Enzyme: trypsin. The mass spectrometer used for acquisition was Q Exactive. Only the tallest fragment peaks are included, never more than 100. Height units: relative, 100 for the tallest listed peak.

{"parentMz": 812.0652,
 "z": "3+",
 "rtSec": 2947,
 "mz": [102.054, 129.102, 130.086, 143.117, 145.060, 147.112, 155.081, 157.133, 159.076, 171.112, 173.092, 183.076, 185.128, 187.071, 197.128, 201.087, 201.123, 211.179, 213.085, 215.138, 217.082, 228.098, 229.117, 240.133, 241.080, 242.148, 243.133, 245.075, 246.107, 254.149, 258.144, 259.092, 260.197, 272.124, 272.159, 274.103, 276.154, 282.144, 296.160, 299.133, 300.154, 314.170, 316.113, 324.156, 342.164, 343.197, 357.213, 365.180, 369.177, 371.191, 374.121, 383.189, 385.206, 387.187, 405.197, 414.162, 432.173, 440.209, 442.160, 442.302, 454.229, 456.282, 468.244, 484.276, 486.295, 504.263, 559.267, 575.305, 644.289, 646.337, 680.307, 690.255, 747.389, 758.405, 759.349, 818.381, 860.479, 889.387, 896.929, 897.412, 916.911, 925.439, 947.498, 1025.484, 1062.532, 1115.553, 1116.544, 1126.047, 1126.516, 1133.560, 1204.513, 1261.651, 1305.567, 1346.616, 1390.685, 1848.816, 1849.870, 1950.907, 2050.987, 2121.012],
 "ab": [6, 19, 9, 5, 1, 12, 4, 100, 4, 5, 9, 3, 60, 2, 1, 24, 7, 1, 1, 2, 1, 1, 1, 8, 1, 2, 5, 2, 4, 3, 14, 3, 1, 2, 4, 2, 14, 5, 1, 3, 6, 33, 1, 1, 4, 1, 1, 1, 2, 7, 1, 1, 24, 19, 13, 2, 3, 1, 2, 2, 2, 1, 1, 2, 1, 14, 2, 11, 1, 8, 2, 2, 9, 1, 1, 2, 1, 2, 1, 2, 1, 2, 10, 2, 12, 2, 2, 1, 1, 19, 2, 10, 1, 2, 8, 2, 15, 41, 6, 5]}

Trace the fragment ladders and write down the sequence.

The precursor at m/z 812.0652, charge 3+, has a neutral mass of 2433.174 Da.

Beginning at water plus a proton (19.018), read the y ions from the C-terminus:
y1 147.112: +128.094 = K
y2 276.154: +129.042 = E
y3 405.197: +129.043 = E
y4 504.263: +99.066 = V
y5 575.305: +71.042 = A
y6 646.337: +71.032 = A
y7 747.389: +101.052 = T
y8 860.479: +113.090 = L/I
y9 947.498: +87.019 = S
y10 1062.532: +115.034 = D
y11 1133.560: +71.028 = A
y12 1261.651: +128.091 = K
y13 1390.685: +129.034 = E
y(n) 1950.907: +560.222 = unidentified residues
y(n) 2121.012: +170.105 = a gap (could be A + V, or G + L/I, in either order)
From the last y ion to the whole peptide (MH+): 313.17 = unidentified residues

The b-ion series, read from the N-terminus, with a start of 1.007 (one proton):
b2 185.128: +184.121 = a gap (could be A + L/I, in either order)
b3 314.170: +129.042 = E
b4 385.206: +71.036 = A
b5 484.276: +99.070 = V

These singly charged ions give only part of the sequence: [184.121]EAV[560.222]EKADSLTAAVEEK. L stands for leucine or isoleucine, which have the same mass.

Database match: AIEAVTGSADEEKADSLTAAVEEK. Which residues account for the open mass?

The gap of 184.121 is AI, calculated 184.121.
The gap of 560.222 is TGSADE, calculated 560.208.
Peptide mass: 2433.176 Da (calculated).

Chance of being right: 0.99
Fragment ions:
m/z 157.13: a2
m/z 185.13: b2
m/z 1950.91: y19
m/z 314.17: b3
m/z 201.09: internal EA
m/z 385.21: b4
m/z 387.19: y3-H2O
m/z 129.10: y1-H2O
m/z 1133.56: y11
m/z 1849.87: y18
m/z 504.26: y4
m/z 276.15: y2
m/z 258.14: y2-H2O
m/z 405.20: y3
m/z 1062.53: y10
m/z 147.11: y1
m/z 575.31: y5
m/z 1261.65: y12
m/z 947.50: y9
m/z 130.09: y1-NH3
m/z 173.09: internal TA
m/z 747.39: y7
m/z 1390.69: y13
m/z 646.34: y6
m/z 371.19: internal AAVE
m/z 201.12: internal VT
m/z 300.15: internal EAV
m/z 102.05: immonium E
m/z 2121.01: y21
m/z 171.11: internal AV
m/z 143.12: internal AV-CO
m/z 243.13: internal IE
m/z 282.14: internal EAV-H2O
m/z 159.08: internal TG
m/z 246.11: internal TGS
m/z 272.16: internal AVT
m/z 155.08: internal TA-H2O
m/z 254.15: internal AVT-H2O
m/z 183.08: internal EA-H2O
m/z 259.09: internal EE
m/z 245.08: internal DE
m/z 274.10: internal SAD
m/z 484.28: b5
m/z 1116.54: y11-NH3
m/z 925.44: y18 2+
m/z 1025.48: y20 2+
m/z 215.14: internal LT
m/z 1115.55: y11-H2O
m/z 242.15: internal AAV
m/z 187.07: internal AD
m/z 229.12: internal VE
m/z 860.48: y8
m/z 456.28: a5
m/z 374.12: internal DEE
m/z 896.93: y17 2+
m/z 316.11: internal ADE
m/z 343.20: internal TAAV
m/z 296.16: b3-H2O
m/z 197.13: internal LT-H2O
m/z 916.91: y18-NH3 2+
m/z 145.06: internal GS
m/z 241.08: internal EE-H2O
m/z 217.08: internal DE-CO
m/z 228.10: internal TGS-H2O
m/z 357.21: a4